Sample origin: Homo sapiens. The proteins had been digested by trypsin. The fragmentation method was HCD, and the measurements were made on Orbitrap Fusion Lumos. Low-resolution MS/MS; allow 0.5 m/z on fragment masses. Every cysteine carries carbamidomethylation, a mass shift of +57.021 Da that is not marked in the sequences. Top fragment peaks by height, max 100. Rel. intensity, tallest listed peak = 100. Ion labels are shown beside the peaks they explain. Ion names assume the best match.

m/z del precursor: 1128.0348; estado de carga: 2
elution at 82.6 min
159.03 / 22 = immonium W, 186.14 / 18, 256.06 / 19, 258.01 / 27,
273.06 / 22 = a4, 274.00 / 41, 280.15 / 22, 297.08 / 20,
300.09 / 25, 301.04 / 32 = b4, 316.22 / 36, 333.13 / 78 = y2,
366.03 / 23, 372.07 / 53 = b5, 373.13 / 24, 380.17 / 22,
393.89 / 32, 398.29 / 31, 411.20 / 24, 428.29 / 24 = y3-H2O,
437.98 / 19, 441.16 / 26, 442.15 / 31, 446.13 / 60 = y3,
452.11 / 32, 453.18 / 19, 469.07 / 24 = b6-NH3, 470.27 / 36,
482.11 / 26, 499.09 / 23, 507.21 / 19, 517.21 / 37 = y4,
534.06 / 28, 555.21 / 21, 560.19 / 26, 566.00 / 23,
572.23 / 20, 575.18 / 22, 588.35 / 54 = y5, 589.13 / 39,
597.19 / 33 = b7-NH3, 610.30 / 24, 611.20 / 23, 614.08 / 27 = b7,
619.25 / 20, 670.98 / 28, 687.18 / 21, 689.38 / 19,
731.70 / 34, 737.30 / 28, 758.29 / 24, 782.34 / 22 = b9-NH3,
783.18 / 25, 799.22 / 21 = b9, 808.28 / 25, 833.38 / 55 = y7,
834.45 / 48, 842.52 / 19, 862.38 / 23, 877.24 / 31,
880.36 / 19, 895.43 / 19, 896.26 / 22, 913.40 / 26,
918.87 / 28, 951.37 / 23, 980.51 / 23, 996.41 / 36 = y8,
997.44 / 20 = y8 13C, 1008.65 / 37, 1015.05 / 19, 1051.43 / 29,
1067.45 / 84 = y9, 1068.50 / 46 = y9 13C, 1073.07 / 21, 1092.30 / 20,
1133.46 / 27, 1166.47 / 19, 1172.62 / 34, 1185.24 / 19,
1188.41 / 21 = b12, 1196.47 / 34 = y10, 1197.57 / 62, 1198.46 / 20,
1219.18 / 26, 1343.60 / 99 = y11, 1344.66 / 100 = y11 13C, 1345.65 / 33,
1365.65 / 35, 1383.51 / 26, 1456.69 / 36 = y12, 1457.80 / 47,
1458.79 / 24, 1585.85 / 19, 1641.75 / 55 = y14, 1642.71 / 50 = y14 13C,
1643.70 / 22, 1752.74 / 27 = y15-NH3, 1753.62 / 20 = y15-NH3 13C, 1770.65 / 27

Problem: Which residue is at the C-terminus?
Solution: That is lysine (K).

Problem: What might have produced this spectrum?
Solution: GDGAANQGQIFEAYNMAALWK (prob. 0.99)

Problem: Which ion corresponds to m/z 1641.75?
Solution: Peak m/z 1641.75 -> y14: the last 14 residues (GQIFEAYNMAALWK), charge 1+.

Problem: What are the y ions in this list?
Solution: y2, y3, y4, y5, y7, y8, y9, y10, y11, y12 and y14.

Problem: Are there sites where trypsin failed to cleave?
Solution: None.